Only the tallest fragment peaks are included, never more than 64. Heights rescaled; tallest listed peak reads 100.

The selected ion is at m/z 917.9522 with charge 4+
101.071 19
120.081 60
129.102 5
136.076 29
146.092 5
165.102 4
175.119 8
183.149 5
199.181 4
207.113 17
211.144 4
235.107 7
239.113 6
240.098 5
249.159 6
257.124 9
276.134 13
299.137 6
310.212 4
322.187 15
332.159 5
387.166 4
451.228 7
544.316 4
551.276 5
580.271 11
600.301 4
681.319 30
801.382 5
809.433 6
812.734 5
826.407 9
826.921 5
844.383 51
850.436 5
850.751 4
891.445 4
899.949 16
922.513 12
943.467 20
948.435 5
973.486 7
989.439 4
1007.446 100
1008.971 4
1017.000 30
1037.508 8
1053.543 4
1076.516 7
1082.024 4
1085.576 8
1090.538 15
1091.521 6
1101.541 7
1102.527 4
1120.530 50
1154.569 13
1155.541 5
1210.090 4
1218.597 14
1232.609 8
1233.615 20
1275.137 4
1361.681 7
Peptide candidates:
1) AYPLVGHALYM[Oxidation]KPNNAEFFQQLIYYTEEFR: 99%
PTMs: oxidation on M11
Molecular formula: C173H246N40O47S
Theoretical neutral mass: 3667.7810 Da
Bond coverage: 20 of 29
Neutral mass: 3667.780 Da
Annotated peaks:
101.071 19 Imm-Q
120.081 60 Imm-F
129.102 5 unassigned
136.076 29 Imm-Y
146.092 5 unassigned
165.102 4 unassigned
175.119 8 y1
183.149 5 int. PL-28
199.181 4 unassigned
207.113 17 a2
211.144 4 int. PL
235.107 7 b2
239.113 6 unassigned
240.098 5 unassigned
249.159 6 unassigned
257.124 9 int. QQ
276.134 13 int. FQ
299.137 6 unassigned
310.212 4 int. PLV
322.187 15 y2
332.159 5 b3
387.166 4 unassigned
451.228 7 y3
544.316 4 b5
551.276 5 unassigned
580.271 11 y4
600.301 4 unassigned
681.319 30 y5
801.382 5 unassigned
809.433 6 b8
812.734 5 b21^3+
826.407 9 unassigned
826.921 5 unassigned
844.383 51 y6
850.436 5 unassigned
850.751 4 unassigned
891.445 4 unassigned
899.949 16 unassigned
922.513 12 b9
943.467 20 b17^2+
948.435 5 unassigned
973.486 7 unassigned
989.439 4 y7-18
1007.446 100 y7
1008.971 4 unassigned
1017.000 30 b18^2+
1037.508 8 unassigned
1053.543 4 unassigned
1076.516 7 unassigned
1082.024 4 b19-17^2+
1085.576 8 b10
1090.538 15 b19^2+
1091.521 6 unassigned
1101.541 7 unassigned
1102.527 4 y8-18
1120.530 50 y8
1154.569 13 b20^2+
1155.541 5 unassigned
1210.090 4 b21-17^2+
1218.597 14 b21^2+
1232.609 8 b11
1233.615 20 y9
1275.137 4 b22^2+
1361.681 7 y10

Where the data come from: The sample comes from Mus musculus. Experimental condition: genotype: wild type; material: intestine; extract: integral membrane fraction (carbonate-extracted); time: adult. Protease used: trypsin.